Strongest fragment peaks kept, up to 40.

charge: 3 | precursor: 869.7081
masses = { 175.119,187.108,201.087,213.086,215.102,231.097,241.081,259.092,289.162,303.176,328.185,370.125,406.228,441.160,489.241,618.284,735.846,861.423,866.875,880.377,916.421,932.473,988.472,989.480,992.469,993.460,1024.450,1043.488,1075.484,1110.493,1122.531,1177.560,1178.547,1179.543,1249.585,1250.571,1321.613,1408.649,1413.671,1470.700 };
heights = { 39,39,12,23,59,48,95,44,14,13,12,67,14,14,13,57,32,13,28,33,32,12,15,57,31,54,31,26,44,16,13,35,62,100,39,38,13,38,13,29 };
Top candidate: EEEATSEVM[+15.9949]DGPHSVIFDEAENR
Conf.: very high, 99%
Other candidates: n/a
PTMs: oxidation on M9 | Elemental formula: C107H163N29O45S | Monoisotopic mass: 2606.1079 Da | Precursor mass error: -2.1 ppm | Explained intensity: 52% | Protein's organism: Ruegeria pomeroyi | Neutral mass: 2606.102 Da | Residues whose order the peaks leave open: A4-T5, S6-E7, M9-D10, P12-V15, F17-D18, A20-E21
Peaks accounted for: b2-H2O+ 241.08, b3-H2O+ 370.13, y5+ 618.28, y8+ 993.46, a2+ 231.10, b2+ 259.09, y1+ 175.12, SV internal 187.11, y7+ 880.38, y16++ 916.42, y13++ 735.85, y18++ 1024.45, y13+ 1470.70, y15++ 866.88, y20++ 1110.49, b4-H2O+ 441.16, y2+ 289.16, y12+ 1413.67, y4+ 489.24, EA internal 201.09

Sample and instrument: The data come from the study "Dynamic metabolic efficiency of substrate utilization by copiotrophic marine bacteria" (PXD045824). The study covers Alteromonas macleodii and Ruegeria pomeroyi DSS-3. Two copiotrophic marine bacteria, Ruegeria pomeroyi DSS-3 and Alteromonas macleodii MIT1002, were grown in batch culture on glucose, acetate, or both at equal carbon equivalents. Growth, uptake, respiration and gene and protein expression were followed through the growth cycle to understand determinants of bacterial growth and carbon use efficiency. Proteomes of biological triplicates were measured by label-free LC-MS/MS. Conditions of this sample: strain: DSS-3; material: cells; medium: acetate. Protease used: trypsin. MS used: Orbitrap Fusion.